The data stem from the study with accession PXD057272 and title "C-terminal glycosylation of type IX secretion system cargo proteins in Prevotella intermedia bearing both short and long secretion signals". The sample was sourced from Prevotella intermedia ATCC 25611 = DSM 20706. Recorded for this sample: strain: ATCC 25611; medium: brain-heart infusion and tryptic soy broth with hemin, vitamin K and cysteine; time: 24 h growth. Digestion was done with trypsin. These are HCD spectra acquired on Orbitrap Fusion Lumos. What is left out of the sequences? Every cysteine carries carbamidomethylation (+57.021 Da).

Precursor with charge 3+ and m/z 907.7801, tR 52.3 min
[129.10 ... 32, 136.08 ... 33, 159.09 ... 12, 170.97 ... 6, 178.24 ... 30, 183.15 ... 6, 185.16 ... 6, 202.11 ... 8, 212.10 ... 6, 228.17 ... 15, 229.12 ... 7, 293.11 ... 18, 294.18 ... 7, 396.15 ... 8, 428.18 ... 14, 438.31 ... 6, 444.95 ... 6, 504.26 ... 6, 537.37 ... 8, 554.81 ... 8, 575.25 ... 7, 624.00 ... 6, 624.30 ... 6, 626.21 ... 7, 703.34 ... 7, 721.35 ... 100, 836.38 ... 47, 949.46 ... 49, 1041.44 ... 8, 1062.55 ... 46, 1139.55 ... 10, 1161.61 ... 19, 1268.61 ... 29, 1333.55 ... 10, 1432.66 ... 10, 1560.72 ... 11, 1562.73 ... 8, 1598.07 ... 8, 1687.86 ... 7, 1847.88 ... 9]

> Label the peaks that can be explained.
y2 at 294.18; y5 at 624.30; y6 at 721.35; y7 at 836.38; y8 at 949.46; y9 at 1062.55; y10 at 1161.61; b2 at 228.17; b4 at 438.31; b5 at 537.37; b11 at 1268.61; b13 at 1560.72; y1-H2O at 129.10; y6-H2O at 703.34; int PN at 212.10; int EV at 229.12; int EY at 293.11; int PNSE at 428.18; int PNSEF at 575.25; imm. Y at 136.08; imm. W at 159.09

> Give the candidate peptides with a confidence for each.
VKPLVDEN[Deamidated]GWEYEVLLDPNSEFK [strong]